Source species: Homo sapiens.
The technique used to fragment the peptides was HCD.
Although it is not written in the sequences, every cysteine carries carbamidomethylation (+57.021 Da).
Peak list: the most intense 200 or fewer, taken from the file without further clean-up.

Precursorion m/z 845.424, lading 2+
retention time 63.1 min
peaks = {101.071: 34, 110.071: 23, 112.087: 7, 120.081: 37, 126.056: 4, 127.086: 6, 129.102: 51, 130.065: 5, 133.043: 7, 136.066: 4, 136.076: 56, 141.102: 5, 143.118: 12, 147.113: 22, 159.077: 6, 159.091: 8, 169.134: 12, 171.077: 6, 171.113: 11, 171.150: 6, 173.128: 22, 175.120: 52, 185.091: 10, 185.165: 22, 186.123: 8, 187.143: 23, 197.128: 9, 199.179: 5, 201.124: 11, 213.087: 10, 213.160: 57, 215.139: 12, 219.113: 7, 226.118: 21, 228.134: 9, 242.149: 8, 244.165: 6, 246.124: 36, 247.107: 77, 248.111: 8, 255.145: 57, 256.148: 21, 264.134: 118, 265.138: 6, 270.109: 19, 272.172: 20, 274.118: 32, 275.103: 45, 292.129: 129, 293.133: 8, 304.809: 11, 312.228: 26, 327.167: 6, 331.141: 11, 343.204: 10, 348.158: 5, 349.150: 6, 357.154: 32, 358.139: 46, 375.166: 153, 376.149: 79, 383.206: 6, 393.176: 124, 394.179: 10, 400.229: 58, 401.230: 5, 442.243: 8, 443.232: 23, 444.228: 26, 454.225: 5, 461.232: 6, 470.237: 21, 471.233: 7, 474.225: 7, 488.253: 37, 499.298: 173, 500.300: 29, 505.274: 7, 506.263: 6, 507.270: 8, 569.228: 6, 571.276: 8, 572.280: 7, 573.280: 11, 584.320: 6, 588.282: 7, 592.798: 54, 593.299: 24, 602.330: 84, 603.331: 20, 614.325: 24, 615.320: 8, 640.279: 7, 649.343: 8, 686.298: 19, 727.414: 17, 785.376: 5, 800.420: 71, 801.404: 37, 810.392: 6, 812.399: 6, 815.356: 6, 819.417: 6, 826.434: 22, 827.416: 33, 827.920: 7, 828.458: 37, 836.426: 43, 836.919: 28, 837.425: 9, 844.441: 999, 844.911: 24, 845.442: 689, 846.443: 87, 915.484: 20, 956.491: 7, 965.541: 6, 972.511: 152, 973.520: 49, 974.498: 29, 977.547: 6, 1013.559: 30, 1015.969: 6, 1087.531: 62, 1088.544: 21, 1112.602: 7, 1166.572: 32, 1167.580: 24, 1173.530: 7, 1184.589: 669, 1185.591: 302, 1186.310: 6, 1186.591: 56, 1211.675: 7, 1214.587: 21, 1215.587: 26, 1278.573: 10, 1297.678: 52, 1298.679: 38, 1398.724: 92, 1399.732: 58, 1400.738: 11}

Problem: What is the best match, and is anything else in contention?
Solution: QYTLPDGSTLDVGPAR
Est. probability: 0.98
Runners-up: none

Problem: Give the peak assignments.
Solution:
175.120  y1 +R
343.204  y3 +PA
400.229  y4 +G
499.298  y5 +V
614.325  y6 +D
727.414  y7 +L
828.458  y8 +T
915.484  y9 +S
972.511  y10 +G
1087.531  y11 +D
1184.589  y12 +P
592.798  y12^2+
1297.678  y13 +L
649.343  y13^2+
1398.724  y14 +T
292.129  b2 +QY
393.176  b3 +T
506.263  b4 +L
383.206  y4-17
1166.572  y12-18
274.118  b2-18
275.103  b2-17
375.166  b3-18
376.149  b3-17
488.253  b4-18
1173.530  b11-18
101.071  a1
264.134  a2
836.426  prec-18^2+
185.091  PD-28 internal
187.143  TL-28 internal
197.128  TL-18 internal
213.087  PD internal
215.139  TL internal
226.118  GPA internal
270.109  PDG internal
112.087  R-17 immonium
136.076  Y immonium
265.138  a2 iso1
293.133  b2 iso1
394.179  b3 iso1
401.230  y4 iso1
500.300  y5 iso1
593.299  y12^2+ iso1
973.520  y10 iso1
1088.544  y11 iso1
1167.580  y12-18 iso1
1185.591  y12 iso1
1186.591  y12 iso2
1298.679  y13 iso1
1399.732  y14 iso1
1400.738  y14 iso2

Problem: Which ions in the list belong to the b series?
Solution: b2, b3 and b4.

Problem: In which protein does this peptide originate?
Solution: Beta-centractin (ACTR1B, P42025), residues 240 to 255.

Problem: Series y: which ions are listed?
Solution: y1, y3, y4, y5, y6, y7, y8, y9, y10, y11, y12, y13 and y14.